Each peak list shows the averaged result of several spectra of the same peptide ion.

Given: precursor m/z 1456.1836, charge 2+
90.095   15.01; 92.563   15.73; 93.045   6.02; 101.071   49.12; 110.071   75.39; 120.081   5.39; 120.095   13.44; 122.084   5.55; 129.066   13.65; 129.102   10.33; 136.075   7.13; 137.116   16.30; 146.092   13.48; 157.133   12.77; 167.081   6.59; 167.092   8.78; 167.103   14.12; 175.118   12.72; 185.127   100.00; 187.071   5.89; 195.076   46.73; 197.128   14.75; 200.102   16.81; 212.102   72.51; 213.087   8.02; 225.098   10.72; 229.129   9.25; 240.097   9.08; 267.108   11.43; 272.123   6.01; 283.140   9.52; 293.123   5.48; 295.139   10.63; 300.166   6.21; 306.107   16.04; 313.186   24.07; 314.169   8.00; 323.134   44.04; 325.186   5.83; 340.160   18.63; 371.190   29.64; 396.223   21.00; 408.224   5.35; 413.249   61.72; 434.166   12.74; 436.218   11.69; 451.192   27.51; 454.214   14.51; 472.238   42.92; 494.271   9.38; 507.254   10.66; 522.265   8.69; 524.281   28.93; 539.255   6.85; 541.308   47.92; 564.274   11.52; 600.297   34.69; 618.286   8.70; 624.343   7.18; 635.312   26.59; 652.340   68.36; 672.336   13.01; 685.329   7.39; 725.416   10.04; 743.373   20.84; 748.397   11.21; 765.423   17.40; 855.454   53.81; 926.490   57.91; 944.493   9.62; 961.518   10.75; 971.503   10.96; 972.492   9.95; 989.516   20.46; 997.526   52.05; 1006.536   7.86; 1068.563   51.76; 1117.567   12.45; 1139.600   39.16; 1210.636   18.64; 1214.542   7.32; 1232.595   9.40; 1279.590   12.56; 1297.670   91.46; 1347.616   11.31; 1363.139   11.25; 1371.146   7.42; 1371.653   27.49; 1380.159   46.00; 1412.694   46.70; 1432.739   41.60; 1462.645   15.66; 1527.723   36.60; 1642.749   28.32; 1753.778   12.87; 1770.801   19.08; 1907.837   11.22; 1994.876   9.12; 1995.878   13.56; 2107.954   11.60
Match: LAQM[Carbamidomethyl]QQLSHQDDDSAAAAALAAQTGER[Carbamidomethyl], probability 35%; or LAQMQQLSH[Carbamidomethyl]QDDDSAAAAALAAQTGER[Carbamidomethyl], probability 15%
Explained peaks (top candidate): 101.07 -> imm. Q; 110.07 -> imm. H; 157.13 -> a2; 185.13 -> b2; 313.19 -> b3

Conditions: Sample origin: Escherichia coli. MS/MS fragmentation: HCD.